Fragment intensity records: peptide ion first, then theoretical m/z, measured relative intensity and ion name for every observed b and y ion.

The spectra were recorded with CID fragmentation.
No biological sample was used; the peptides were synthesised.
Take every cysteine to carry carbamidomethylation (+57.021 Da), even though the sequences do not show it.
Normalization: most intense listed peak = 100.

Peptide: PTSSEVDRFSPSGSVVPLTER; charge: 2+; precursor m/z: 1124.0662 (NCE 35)
- 571.314; I=1 = y11²⁺
- 615.346; I=15 = y5
- 714.414; I=5 = y6
- 716.310; I=3 = b7
- 717.828; I=1 = b14²⁺
- 766.415; I=100 = y14²⁺
- 767.363; I=16 = b15²⁺
- 813.483; I=2 = y7
- 823.928; I=2 = y15²⁺
- 865.423; I=1 = b17²⁺
- 872.411; I=6 = b8
- 873.463; I=20 = y16²⁺
- 900.515; I=3 = y8
- 937.984; I=2 = y17²⁺
- 957.536; I=4 = y9
- 972.489; I=2 = b19²⁺
- 981.500; I=5 = y18²⁺
- 1019.479; I=3 = b9
- 1025.016; I=8 = y19²⁺
- 1044.568; I=3 = y10
- 1075.540; I=6 = y20²⁺
- 1106.511; I=26 = b10
- 1141.621; I=15 = y11
- 1228.653; I=12 = y12
- 1290.596; I=1 = b12
- 1347.618; I=2 = b13
- 1375.722; I=13 = y13
- 1434.650; I=1 = b14
- 1531.823; I=3 = y14
- 1533.718; I=4 = b15
- 1632.786; I=16 = b16

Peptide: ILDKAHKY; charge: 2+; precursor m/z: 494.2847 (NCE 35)
- 182.081; I=2 = y1
- 227.175; I=11 = b2
- 310.176; I=14 = y2
- 323.687; I=3 = y5²⁺
- 342.202; I=6 = b3
- 381.201; I=10 = y6²⁺
- 403.748; I=100 = b7²⁺
- 437.743; I=21 = y7²⁺
- 447.235; I=5 = y3
- 470.297; I=2 = b4
- 518.272; I=6 = y4
- 541.334; I=2 = b5
- 646.367; I=9 = y5
- 678.393; I=20 = b6
- 761.394; I=37 = y6
- 806.488; I=4 = b7
- 874.478; I=5 = y7

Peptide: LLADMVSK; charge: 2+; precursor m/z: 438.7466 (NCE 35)
- 227.175; I=24 = b2
- 234.145; I=1 = y2
- 298.213; I=2 = b3
- 382.205; I=1 = y7²⁺
- 464.254; I=2 = y4
- 579.281; I=5 = y5
- 650.318; I=100 = y6
- 763.402; I=6 = y7

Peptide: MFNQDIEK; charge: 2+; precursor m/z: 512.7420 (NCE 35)
- 276.155; I=4 = y2
- 279.116; I=21 = b2
- 373.688; I=1 = y6²⁺
- 389.239; I=5 = y3
- 393.159; I=3 = b3
- 447.222; I=7 = y7²⁺
- 504.266; I=29 = y4
- 521.218; I=1 = b4
- 632.325; I=9 = y5
- 636.245; I=4 = b5
- 746.368; I=100 = y6
- 749.329; I=4 = b6
- 878.371; I=5 = b7
- 893.436; I=29 = y7

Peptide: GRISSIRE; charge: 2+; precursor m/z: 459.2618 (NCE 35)
- 148.060; I=4 = y1
- 214.130; I=17 = b2
- 252.642; I=3 = y4²⁺
- 304.162; I=5 = y2
- 327.214; I=3 = b3
- 385.735; I=100 = b7²⁺
- 414.246; I=11 = b4
- 417.246; I=10 = y3
- 430.751; I=13 = y7²⁺
- 501.278; I=15 = b5
- 504.278; I=16 = y4
- 591.310; I=51 = y5
- 614.362; I=40 = b6
- 704.394; I=62 = y6
- 770.463; I=2 = b7

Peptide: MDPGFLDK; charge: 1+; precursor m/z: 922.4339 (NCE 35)
- 548.217; I=3 = b5
- 661.301; I=3 = b6
- 676.366; I=100 = y6
- 776.328; I=2 = b7

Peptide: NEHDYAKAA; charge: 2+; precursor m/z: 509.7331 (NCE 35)
- 161.092; I=7 = y2
- 244.093; I=5 = b2
- 289.187; I=5 = y3
- 360.224; I=4 = y4
- 365.643; I=5 = b6²⁺
- 381.152; I=7 = b3
- 388.190; I=62 = y7²⁺
- 429.691; I=18 = b7²⁺
- 452.712; I=11 = y8²⁺
- 465.209; I=100 = b8²⁺
- 496.179; I=14 = b4
- 523.287; I=7 = y5
- 638.314; I=12 = y6
- 659.242; I=5 = b5
- 730.279; I=30 = b6
- 775.373; I=18 = y7
- 858.374; I=18 = b7

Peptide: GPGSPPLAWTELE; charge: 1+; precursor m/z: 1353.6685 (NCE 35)
- 606.325; I=5 = b7
- 677.314; I=11 = y5
- 863.441; I=13 = b9
- 958.488; I=3 = y8
- 964.489; I=6 = b10
- 1055.541; I=100 = y9
- 1093.531; I=13 = b11
- 1142.573; I=4 = y10
- 1199.594; I=6 = y11
- 1206.615; I=23 = b12
- 1296.647; I=2 = y12

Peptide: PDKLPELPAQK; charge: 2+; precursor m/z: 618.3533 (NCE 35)
- 213.087; I=2 = b2
- 341.182; I=14 = b3
- 443.261; I=13 = y4
- 454.266; I=51 = b4
- 512.313; I=12 = y9²⁺
- 545.301; I=1 = b10²⁺
- 556.345; I=7 = y5
- 569.827; I=2 = y10²⁺
- 680.361; I=3 = b6
- 685.388; I=2 = y6
- 782.441; I=100 = y7
- 793.445; I=9 = b7
- 895.525; I=17 = y8
- 961.535; I=1 = b9
- 1023.620; I=2 = y9
- 1089.594; I=3 = b10